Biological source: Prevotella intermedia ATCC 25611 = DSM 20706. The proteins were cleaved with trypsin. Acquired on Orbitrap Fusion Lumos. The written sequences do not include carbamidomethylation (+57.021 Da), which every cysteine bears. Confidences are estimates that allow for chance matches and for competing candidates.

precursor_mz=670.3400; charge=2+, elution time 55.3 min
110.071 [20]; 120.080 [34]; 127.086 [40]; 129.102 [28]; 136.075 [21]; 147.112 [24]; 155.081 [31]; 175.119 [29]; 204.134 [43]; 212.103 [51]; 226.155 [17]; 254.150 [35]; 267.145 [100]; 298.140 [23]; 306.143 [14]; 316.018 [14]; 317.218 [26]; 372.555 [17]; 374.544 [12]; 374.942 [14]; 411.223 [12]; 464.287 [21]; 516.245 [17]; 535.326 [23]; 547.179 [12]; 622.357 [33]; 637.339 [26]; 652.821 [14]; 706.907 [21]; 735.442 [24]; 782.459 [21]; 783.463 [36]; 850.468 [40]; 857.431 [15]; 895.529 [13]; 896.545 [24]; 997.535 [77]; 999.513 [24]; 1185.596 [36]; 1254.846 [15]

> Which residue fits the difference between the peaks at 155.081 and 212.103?
The two peaks differ by 57.022; this matches glycine (G), residue mass 57.021.

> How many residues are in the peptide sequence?
Residue count: 13.

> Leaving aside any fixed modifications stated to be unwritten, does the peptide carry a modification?
No, none.

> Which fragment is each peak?
immonium F 120.080 | a2 127.086 | y1-H2O 129.102 | y1 147.112 | b2 155.081 | y2 204.134 | b3 212.103 | int SAF 306.143 | y3 317.218 | y4 464.287 | y5 535.326 | y6 622.357 | y7 735.442 | y8 850.468 | y9 997.535 | y11 1185.596

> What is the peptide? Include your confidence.
GPGMFDISAFLGK (prob. 99%)